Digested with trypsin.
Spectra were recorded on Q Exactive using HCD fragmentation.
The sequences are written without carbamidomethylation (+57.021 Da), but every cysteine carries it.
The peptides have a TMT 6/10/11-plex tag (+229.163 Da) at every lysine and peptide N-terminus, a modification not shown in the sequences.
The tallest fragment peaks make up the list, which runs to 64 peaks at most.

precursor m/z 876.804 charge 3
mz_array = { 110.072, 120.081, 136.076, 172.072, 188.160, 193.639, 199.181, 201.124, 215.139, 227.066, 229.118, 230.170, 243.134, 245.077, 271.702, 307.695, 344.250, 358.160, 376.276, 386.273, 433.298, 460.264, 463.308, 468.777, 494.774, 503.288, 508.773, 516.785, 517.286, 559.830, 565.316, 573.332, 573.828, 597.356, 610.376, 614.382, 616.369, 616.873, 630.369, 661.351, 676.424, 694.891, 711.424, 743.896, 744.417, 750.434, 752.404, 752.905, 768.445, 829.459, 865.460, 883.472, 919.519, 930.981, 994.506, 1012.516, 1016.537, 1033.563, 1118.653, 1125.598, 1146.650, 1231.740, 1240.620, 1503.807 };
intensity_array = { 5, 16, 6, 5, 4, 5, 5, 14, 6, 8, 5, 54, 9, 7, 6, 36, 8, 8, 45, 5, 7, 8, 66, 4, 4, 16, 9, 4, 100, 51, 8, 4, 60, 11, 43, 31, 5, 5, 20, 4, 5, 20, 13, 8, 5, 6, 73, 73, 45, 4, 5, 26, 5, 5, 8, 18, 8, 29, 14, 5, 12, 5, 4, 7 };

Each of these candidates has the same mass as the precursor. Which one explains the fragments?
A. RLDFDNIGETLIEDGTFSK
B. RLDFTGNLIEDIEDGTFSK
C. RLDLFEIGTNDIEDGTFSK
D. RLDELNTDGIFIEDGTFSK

Best fit: B
A count of matched b and y ions gives 15 for A, 24 for B, 17 for C and 15 for D.

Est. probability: 0.99
Matched peaks: 120.081 [immonium F] | 172.072 [GN internal] | 193.639 [b1^2] | 201.124 [LD-CO internal] | 215.139 [IE-CO internal] | 227.066 [ED-H2O internal] | 229.118 [LD internal] | 230.170 [intact tag] | 243.134 [IE internal] | 245.077 [ED internal] | 307.695 [b3^2] | 358.160 [IED internal] | 376.276 [y1] | 386.273 [b1] | 460.264 [b6^2] | 463.308 [y2] | 508.773 [b7-NH3^2] | 517.286 [b7^2] | 565.316 [b8-NH3^2] | 573.828 [b8^2] | 597.356 [b3-NH3] | 610.376 [y3] | 614.382 [b3] | 630.369 [b9^2] | 694.891 [b10^2] | 711.424 [y4] | 743.896 [b11-NH3^2] | 744.417 [b4-NH3] | 750.434 [y5-H2O] | 752.404 [b11^2] | 752.905 [b11^2 isotope] | 768.445 [y5] | 865.460 [y6-H2O] | 883.472 [y6] | 919.519 [b6] | 930.981 [b14^2] | 994.506 [y7-H2O] | 1012.516 [y7] | 1016.537 [b7-NH3] | 1033.563 [b7] | 1118.653 [a8] | 1125.598 [y8] | 1146.650 [b8] | 1240.620 [y9] | 1503.807 [b11]